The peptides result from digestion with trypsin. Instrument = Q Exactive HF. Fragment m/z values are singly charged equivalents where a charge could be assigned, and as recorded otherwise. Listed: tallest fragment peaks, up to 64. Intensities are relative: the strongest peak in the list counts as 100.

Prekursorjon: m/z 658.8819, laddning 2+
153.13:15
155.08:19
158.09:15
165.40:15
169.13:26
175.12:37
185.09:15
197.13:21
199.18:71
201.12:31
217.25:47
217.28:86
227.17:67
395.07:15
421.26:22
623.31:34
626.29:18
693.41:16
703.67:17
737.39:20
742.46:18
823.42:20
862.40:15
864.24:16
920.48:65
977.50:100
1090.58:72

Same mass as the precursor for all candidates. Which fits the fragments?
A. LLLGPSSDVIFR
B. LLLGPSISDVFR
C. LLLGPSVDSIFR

Answer: B (LLLGPSISDVFR). Matched b and y ions by option: 6 for A, 8 for B and 6 for C.

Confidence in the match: 99%
Peak identities:
175.12  y(1)+ +R
421.26  y(3)+ +VF
623.31  y(5)+ +SD
823.42  y(7)+ +SI
920.48  y(8)+ +P
977.50  y(9)+ +G
1090.58  y(10)+ +L
227.17  b(2)+ +LL
158.09  y(1)-NH3+
199.18  a(2)+
155.08  internal GP
185.09  internal PS
201.12  internal SI